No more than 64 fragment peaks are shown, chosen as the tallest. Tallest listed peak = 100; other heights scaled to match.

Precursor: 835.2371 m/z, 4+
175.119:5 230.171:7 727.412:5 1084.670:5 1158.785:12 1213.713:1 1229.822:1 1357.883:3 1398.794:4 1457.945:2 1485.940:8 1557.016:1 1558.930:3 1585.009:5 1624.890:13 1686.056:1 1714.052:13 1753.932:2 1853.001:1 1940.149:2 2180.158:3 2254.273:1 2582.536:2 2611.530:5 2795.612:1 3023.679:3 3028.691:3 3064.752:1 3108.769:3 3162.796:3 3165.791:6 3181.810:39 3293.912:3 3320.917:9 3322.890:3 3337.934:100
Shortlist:
1) (tmt)-K(tmt)VK(tmt)DAQQVEPEGQEK(tmt)PSPATVR [almost certain, 99%]
PTMs: a TMT 6/10/11-plex tag on the N-terminus, a TMT 6/10/11-plex tag on K1, a TMT 6/10/11-plex tag on K3 and a TMT 6/10/11-plex tag on K15 | Chemical formula: C135[13C]16H253N35[15N]4O44 | Theoretical neutral mass: 3336.9177 Da | Organism: Homo sapiens | Neutral mass: 3336.919 Da
Peak annotations: {"175.119": "y1", "230.171": "whole tag", "727.412": "y7", "1084.670": "y8", "1158.785": "b4", "1213.713": "y9", "1229.822": "b5", "1357.883": "b6", "1398.794": "y11", "1457.945": "a7", "1485.940": "b7", "1557.016": "a8", "1585.009": "b8", "1624.890": "y13", "1686.056": "a9", "1714.052": "b9", "1753.932": "y14", "1853.001": "y15", "1940.149": "b11", "2180.158": "y18", "2254.273": "b14", "2611.530": "b15", "2795.612": "b17", "3064.752": "b20", "3337.934": "precursor"}

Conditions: Material from Homo sapiens was analysed. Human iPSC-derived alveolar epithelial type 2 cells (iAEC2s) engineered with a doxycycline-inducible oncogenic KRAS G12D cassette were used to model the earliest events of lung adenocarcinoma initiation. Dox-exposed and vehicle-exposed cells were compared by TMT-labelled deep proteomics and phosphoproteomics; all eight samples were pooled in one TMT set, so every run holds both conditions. Sample details: strain: iPSC line with NKX2-1 GFP and SFTPC tdTomato reporters; material: iPSC-derived alveolar epithelial type 2 cells; genotype: doxycycline-inducible KRAS G12D in AAVS1; extract: whole proteome; tmt mix: doxycycline vs vehicle. Digestion: trypsin. Data acquired on Q Exactive HF-X. Note that fragments of known charge are reported as if singly charged.